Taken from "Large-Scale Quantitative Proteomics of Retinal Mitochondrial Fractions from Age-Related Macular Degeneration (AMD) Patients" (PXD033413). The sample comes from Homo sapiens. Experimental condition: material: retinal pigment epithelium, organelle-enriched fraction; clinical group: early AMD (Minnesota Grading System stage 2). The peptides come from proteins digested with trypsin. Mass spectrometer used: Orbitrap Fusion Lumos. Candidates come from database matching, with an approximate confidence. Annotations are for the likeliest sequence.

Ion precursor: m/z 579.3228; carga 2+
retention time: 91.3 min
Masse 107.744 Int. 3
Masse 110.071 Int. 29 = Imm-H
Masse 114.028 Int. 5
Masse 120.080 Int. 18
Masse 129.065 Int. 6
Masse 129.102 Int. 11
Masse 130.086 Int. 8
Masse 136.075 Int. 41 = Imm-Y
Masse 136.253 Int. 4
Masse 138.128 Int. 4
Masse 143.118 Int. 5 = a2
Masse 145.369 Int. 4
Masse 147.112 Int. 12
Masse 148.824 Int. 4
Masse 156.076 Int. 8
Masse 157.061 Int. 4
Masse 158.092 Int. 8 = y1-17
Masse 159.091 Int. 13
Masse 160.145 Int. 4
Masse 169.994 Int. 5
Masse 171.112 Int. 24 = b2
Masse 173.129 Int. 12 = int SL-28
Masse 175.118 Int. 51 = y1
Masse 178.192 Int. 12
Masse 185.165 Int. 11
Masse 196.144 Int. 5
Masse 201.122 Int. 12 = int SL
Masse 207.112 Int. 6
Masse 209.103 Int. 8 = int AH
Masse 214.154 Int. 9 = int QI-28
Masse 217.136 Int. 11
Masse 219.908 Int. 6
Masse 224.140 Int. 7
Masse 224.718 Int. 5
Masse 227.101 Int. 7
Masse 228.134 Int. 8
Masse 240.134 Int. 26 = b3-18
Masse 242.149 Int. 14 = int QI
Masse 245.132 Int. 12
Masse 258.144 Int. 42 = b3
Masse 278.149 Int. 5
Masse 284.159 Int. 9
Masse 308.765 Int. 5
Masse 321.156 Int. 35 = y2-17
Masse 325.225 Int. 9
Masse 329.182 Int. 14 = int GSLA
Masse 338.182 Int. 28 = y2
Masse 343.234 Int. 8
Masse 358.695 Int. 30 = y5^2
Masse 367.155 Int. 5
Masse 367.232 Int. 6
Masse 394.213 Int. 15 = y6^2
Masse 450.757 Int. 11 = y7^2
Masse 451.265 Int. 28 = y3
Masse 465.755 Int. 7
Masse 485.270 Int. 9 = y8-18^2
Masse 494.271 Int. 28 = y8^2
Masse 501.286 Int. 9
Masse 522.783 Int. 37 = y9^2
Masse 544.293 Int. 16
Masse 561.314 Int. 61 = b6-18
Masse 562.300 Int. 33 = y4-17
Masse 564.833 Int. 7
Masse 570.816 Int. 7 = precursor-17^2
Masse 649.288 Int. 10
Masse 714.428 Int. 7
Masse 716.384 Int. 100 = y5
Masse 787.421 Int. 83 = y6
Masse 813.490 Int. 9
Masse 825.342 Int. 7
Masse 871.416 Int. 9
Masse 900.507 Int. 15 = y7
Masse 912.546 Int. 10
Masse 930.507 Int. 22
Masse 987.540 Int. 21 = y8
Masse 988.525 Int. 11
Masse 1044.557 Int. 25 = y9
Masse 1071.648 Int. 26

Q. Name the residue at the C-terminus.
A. R, that is, arginine.

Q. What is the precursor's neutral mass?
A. The value is 1156.631 Da, the product of (m/z − 1.00728) and 2.

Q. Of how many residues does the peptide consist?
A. 10 residues long.

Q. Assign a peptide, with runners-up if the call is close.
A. LGSLAHQIYR
Confidence in the match: 0.99

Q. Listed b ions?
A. b2 and b3.

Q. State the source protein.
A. 3-hydroxyisobutyrate dehydrogenase, mitochondrial (HIBADH, P31937), residues 302 to 311.